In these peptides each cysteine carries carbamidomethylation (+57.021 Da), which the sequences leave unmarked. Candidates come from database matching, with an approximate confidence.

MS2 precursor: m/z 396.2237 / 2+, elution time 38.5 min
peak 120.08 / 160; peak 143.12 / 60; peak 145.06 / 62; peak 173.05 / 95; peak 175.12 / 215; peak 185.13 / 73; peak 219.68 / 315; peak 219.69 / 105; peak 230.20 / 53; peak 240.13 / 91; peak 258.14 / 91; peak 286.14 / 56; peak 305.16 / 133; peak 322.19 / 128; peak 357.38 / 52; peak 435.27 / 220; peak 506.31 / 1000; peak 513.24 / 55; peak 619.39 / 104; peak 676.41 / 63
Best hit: DGIAIFR
ID confidence: 99%
Elemental formula: C36H58N10O10
Calculated monoisotopic mass: 790.4337 Da
Error: -1.1 ppm
Share of listed intensity explained: 77%
Bonds covered: 6 of 6
Measured neutral mass: 790.433 Da
Stretches of unproven order: none
Peaks accounted for:
imm(F)	120.08
a2	145.06
b2	173.05
y1	175.12
int(IA)	185.13
a3	258.14
b3	286.14
y2-NH3	305.16
y2	322.19
y3	435.27
y4	506.31
y5	619.39
y6	676.41

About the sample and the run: Sample conditions: organism: Homo sapiens; material: ancient dental calculus; protein fraction: insoluble (GuHCl). Digest: trypsin.